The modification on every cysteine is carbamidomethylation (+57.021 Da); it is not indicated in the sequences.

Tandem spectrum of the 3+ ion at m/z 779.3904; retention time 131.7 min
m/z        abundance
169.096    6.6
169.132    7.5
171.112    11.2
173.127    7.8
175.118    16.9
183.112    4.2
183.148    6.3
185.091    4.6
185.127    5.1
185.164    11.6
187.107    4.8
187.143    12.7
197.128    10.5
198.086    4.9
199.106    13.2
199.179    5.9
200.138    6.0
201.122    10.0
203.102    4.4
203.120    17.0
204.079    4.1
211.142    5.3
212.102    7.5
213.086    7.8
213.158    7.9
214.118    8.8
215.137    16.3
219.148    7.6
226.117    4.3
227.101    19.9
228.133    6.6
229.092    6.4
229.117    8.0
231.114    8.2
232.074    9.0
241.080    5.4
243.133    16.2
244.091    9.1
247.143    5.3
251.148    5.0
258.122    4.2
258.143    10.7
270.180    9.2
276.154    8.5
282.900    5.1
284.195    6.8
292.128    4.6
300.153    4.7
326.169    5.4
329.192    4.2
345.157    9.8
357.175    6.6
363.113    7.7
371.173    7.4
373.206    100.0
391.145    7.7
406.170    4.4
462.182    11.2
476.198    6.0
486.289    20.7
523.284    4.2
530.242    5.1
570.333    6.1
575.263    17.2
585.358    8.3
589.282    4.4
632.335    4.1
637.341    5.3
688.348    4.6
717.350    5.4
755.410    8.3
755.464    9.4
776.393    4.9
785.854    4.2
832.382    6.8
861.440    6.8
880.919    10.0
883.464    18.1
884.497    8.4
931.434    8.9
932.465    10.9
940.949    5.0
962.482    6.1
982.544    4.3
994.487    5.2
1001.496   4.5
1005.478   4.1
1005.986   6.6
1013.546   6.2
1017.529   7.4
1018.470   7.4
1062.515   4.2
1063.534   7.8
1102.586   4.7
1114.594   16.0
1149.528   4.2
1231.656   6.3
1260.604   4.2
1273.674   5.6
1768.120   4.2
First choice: VMCAILENYQTEEGIVIPEK
ID confidence: near certain, 99%
Also possible: -
Chemical formula: C102H166N24O34S2
Calculated mass: 2335.1440 Da
Precursor mass error: +2.3 ppm
Backbone bonds with an ion: 14 of 19
Species: Sparus aurata
Precursor neutral mass: 2335.149 Da
Order taken from the database: V1-M2, E7-N8, Y9-Q10, G14-I15, E19-K20
Ion assignments: y3 2+ at 187.107, a2 at 203.120, b2 at 231.114, y2-H2O at 258.143, internal GIV at 270.180, y2 at 276.154, internal EGI at 300.153, internal CAI at 345.157, internal LEN at 357.175, internal MCA at 363.113, y3 at 373.206, b3 at 391.145, internal NYQ at 406.170, b4 at 462.182, internal MCAI at 476.198, y4 at 486.289, b5 at 575.263, y5 at 585.358, b6 at 688.348, y7 at 755.464, y8 at 884.497, b8 at 931.434, y9 at 1013.546, y10 at 1114.594

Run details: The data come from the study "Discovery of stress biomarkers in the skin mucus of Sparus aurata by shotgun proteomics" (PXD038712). Sample species: Sparus aurata. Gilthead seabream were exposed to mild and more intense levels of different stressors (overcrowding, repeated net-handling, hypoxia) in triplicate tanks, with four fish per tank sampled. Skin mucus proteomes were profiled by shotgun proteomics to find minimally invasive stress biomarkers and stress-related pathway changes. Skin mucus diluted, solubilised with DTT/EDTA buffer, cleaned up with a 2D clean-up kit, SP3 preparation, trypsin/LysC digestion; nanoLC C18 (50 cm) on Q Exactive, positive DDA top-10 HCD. Sample conditions: material: skin mucus; treatment: hypoxia. Proteolysis was carried out with trypsin. The instrument was Q Exactive.